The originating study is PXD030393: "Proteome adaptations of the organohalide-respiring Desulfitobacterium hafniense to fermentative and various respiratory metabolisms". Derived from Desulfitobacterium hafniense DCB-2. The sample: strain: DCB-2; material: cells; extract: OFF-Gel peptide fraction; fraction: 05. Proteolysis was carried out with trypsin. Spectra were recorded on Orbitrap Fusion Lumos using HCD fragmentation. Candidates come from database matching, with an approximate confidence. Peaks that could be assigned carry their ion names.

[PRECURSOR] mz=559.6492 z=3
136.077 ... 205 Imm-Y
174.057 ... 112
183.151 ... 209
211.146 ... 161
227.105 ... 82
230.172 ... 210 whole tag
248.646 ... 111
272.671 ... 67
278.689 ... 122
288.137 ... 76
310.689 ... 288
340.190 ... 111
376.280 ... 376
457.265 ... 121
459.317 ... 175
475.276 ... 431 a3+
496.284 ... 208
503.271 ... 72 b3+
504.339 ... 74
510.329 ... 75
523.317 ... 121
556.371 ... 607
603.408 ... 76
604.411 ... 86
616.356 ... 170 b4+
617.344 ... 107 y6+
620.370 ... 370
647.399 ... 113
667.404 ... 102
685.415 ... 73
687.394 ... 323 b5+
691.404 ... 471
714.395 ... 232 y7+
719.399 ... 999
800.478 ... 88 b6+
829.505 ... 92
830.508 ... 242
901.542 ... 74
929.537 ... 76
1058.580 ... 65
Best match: [TMT6plex]-GDTLAIYPSGLNAR
How sure: strong, 90%
Mods: a TMT 6/10/11-plex tag on the N-terminus | Molecular formula: C71[13C]4H122N19[15N]O23 | Theoretical neutral mass: 1675.9096 Da | Error: +9.6 ppm | Backbone bonds with an ion: 6 of 13 | Protein match: Selenocysteine-specific elongation factor (Dhaf_4266, B8FUK1) | Organism: Desulfitobacterium hafniense | Observed mass: 1675.926 Da | Stretches of unproven order: G1-T3, S9-R14
Probable second peptide in the scan: [TMT6plex]-TGSPFPLEPM[Oxidation]K[TMT6plex] (3+), giving y1+ 376.280, y2+ 523.317, y3+ 620.370, b5+ 719.399, b7+ 929.537, b8+ 1058.580